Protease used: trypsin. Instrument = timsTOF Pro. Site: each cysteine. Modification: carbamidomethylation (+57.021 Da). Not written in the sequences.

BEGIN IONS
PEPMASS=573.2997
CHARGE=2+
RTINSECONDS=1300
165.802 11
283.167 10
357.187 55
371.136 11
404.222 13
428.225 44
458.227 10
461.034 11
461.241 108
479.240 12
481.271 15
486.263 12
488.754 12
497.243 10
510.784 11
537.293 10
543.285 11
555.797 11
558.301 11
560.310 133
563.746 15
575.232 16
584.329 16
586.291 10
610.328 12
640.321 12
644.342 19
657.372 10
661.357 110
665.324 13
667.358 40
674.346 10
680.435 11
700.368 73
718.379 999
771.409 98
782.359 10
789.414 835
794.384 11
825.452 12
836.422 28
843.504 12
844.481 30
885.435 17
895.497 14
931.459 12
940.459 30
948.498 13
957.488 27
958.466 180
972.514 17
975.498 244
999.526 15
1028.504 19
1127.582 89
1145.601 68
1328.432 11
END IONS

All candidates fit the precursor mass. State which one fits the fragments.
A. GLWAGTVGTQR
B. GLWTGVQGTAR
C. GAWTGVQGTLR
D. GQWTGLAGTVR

A, GLWAGTVGTQR. b and y ions matched: 10 for A, 4 for B, 0 for C and 0 for D.

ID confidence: 99%
Ion assignments: {"b3+": 357.187, "y3+": 404.222, "b4+": 428.225, "y4+": 461.241, "y9-H2O++": 479.240, "y5-NH3+": 543.285, "a6+": 558.301, "y5+": 560.310, "b6+": 586.291, "y6+": 661.357, "y7-H2O+": 700.368, "y7+": 718.379, "y8-H2O+": 771.409, "y8+": 789.414, "y9-H2O+": 957.488, "y9-NH3+": 958.466, "y9+": 975.498, "precursor+": 1145.601}